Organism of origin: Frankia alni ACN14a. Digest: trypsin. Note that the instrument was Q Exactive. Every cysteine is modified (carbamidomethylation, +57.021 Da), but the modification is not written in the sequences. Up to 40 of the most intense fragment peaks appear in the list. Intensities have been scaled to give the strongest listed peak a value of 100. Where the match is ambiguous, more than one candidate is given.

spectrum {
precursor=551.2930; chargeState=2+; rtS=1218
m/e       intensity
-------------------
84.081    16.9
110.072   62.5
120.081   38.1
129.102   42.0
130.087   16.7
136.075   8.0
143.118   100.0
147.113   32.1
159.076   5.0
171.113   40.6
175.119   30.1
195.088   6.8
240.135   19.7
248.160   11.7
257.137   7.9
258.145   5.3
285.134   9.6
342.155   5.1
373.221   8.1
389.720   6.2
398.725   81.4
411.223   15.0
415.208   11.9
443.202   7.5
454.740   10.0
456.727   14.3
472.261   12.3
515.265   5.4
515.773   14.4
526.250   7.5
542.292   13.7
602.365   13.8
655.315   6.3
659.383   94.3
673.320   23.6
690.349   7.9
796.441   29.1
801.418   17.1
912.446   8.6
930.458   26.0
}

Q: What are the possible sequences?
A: ASFHGSQLVR (confident)

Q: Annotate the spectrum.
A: 110.072: H immonium | 120.081: F immonium | 159.076: b2 | 175.119: y1 | 195.088: internal HG | 257.137: internal FH-CO | 285.134: internal FH | 342.155: internal FHG | 389.720: y7-H2O 2+ | 398.725: y7 2+ | 415.208: a4 | 443.202: b4 | 472.261: y8 2+ | 515.773: y9 2+ | 542.292: prec-H2O 2+ | 602.365: y5 | 659.383: y6 | 796.441: y7

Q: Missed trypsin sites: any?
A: It has none.

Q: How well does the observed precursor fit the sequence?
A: The calculated m/z is 551.2936, so the error is -1.1 ppm.

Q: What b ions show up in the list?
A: b2 and b4.